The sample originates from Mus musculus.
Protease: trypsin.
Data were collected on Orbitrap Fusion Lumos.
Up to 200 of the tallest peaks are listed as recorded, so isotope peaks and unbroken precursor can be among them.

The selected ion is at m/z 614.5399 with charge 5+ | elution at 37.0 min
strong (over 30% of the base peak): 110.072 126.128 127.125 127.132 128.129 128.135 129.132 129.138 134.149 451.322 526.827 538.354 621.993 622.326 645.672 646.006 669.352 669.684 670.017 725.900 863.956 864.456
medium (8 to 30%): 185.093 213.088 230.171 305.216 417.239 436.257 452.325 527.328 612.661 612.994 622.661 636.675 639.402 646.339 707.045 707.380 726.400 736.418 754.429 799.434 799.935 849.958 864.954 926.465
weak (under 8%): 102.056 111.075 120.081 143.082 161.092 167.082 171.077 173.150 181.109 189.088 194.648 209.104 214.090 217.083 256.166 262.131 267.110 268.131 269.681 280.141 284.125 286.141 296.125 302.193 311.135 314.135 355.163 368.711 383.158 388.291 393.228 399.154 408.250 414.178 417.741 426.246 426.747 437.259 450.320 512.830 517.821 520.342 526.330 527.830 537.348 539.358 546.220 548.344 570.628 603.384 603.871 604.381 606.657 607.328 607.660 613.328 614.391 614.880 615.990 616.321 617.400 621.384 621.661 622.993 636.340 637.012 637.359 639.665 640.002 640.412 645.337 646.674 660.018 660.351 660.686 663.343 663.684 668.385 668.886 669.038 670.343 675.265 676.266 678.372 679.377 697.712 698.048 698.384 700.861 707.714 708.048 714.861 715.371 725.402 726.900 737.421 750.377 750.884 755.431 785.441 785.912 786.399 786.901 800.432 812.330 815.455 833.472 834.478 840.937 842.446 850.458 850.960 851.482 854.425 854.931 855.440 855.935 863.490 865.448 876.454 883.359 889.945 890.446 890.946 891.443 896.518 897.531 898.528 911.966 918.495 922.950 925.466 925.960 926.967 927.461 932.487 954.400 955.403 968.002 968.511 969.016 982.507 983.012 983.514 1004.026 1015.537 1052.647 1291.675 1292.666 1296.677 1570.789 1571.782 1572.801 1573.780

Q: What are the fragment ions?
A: 863.956 b10++; 621.993 b11+++; 864.456 b10++ M+1; 110.072 Imm-H; 669.352 b13+++; 622.326 b11+++ M+1; 645.672 b12+++; 669.684 b13+++ M+1; 646.006 b12+++ M+1; 451.322 y1; 526.827 b4++; 126.128 tag reporter; 538.354 y2; 127.125 tag reporter; 129.138 tag reporter; 127.132 tag reporter; 129.132 tag reporter; 128.135 tag reporter; 128.129 tag reporter; 670.017 b13+++ M+2; 725.900 b8++; 134.149 tag reporter; 622.661 b11+++ M+2; 646.339 b12+++ M+2; 864.954 b10++ M+2; 213.088 internal-PD; 436.257 b1; 639.402 y3; 527.328 b4++ M+1; 726.400 b8++ M+1; 799.434 b9++; 754.429 y4; 305.216 intact tag; 799.935 b9++ M+1; 707.380 b14+++ M+1; 185.093 internal-PS; 417.239 y5-H2O++; 736.418 y11++; 707.045 b14+++; 452.325 y1 M+1; 668.385 b7++; 539.358 y2 M+1; 296.125 internal-PDT-H2O; 399.154 internal-PGED; 675.265 internal-PGEDFE; 269.681 y2++; 426.246 y5++; 314.135 internal-PDT; 833.472 y5-H2O; 209.104 internal-HA; 120.081 Imm-F; 527.830 b4++ M+2; 726.900 b8++ M+2; 646.674 b12+++ M+3; 851.482 y5; 280.141 internal-HAA; 621.661 y14+++; 161.092 internal-TS-CO; 707.714 b14+++ M+2; 171.077 internal-TS-H2O; 668.886 b7++ M+1; 800.432 b9++ M+2; 622.993 b11+++ M+3; 368.711 y4-H2O++; 417.741 y5-H2O++ M+1; 755.431 y4 M+1; 189.088 internal-TS; 520.342 y2-H2O; 111.075 Imm-H M+1; 968.511 b12++ M+1; 932.487 b11++; 437.259 b1 M+1; 834.478 y5-H2O M+1; 267.110 internal-EH; 1052.647 b4; 102.056 Imm-E; 214.090 internal-PD M+1; 217.083 internal-DT; 517.821 b4-H2O++; 414.178 internal-FEH; 708.048 b14+++ M+3; 676.266 internal-PGEDFE M+1; 393.228 internal-HAAL; 426.747 y5++ M+1; 143.082 internal-AA; 617.400 internal-PSK(+304.21); 256.166 internal-AAL; 284.125 internal-PGE; 181.109 internal-HA-CO; 546.220 internal-PGEDF; 968.002 b12++; 969.016 b12++ M+2; 167.082 internal-PS-H2O

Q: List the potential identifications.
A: (+304.21)-MPSK(+304.21)PGEDFEHAALVPDTSK(+304.21) 99%

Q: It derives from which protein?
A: Microtubule-associated protein 2 (Map2, P20357), residues 184 to 203.